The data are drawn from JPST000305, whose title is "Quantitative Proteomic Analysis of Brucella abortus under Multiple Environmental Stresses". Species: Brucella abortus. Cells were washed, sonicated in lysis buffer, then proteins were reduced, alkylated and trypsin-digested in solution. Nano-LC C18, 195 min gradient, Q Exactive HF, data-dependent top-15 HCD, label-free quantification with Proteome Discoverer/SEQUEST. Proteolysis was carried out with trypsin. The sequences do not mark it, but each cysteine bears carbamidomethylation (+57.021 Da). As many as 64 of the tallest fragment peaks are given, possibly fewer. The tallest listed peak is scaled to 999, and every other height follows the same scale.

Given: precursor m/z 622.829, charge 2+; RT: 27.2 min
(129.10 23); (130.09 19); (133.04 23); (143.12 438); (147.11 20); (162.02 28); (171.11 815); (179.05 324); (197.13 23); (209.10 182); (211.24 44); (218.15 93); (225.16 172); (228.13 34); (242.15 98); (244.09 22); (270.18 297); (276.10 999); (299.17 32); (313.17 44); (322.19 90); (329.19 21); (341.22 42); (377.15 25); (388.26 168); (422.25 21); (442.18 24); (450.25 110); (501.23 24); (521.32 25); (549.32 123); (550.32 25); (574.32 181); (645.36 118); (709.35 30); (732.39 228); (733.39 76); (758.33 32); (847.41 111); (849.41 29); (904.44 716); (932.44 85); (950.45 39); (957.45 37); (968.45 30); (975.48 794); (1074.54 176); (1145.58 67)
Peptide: VAVAGDSAGEGLAK
P(correct): 0.99
Elemental formula: C52H89N15O20
Calculated mass: 1243.6408 Da
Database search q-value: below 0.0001
Species: Brucella abortus
Peak assignments:
* 129.10 = y1-H2O
* 130.09 = y1-NH3
* 143.12 = a2
* 147.11 = y1
* 171.11 = b2
* 218.15 = y2
* 228.13 = int(VAG)
* 242.15 = int(AVA)
* 244.09 = int(AGD)
* 270.18 = b3
* 299.17 = int(AVAG)
* 341.22 = b4
* 388.26 = y4
* 574.32 = y6
* 645.36 = y7
* 732.39 = y8
* 847.41 = y9
* 904.44 = y10
* 975.48 = y11
* 1074.54 = y12
* 1145.58 = y13